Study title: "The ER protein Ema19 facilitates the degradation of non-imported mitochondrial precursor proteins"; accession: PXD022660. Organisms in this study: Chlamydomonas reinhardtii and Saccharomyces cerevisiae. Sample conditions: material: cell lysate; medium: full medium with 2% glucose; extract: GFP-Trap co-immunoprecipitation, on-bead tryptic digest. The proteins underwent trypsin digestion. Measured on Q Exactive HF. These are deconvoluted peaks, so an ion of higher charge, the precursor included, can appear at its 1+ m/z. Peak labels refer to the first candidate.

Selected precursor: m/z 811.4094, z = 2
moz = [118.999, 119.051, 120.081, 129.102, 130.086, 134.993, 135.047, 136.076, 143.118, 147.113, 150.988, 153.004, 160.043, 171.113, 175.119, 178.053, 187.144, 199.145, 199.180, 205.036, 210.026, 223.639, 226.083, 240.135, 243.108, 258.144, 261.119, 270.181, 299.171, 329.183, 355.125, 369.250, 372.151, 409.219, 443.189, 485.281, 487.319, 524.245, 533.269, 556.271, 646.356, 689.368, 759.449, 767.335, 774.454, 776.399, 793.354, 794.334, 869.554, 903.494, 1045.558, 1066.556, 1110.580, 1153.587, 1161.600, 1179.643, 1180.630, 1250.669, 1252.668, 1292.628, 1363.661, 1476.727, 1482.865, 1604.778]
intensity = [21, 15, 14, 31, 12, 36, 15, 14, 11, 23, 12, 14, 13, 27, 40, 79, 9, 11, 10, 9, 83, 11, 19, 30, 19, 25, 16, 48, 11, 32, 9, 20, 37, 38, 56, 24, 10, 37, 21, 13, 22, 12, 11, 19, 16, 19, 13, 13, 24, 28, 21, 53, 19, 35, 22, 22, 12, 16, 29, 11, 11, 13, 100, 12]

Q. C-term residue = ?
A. R (arginine).

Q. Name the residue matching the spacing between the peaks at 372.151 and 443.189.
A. Subtraction gives 71.038, which matches the residue mass of alanine (A) (71.037).

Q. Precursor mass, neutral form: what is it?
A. The value is 1620.804 Da, the product of (m/z − 1.00728) and 2.

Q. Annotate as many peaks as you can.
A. [(136.076, "imm(Y)"), (175.119, "y1"), (226.083, "b2-H2O"), (355.125, "b3-NH3"), (372.151, "b3"), (443.189, "b4"), (533.269, "y4"), (556.271, "b5"), (646.356, "y5"), (774.454, "y6"), (903.494, "y7"), (1066.556, "y8"), (1179.643, "y9"), (1250.669, "y10")]

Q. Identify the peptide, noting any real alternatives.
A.
1. [Acetyl]-SNQALYEKLEQTR 0.99

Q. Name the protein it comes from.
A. Mediator of RNA polymerase II transcription subunit 22 (SRB6, P32570, Saccharomyces cerevisiae), residues 2 to 14.

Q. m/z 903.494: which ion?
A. m/z 903.494 = y7; the last 7 residues (EKLEQTR), charge 1+.

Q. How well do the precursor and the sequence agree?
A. m/z (calc) = 811.4127; error = -4.0 ppm.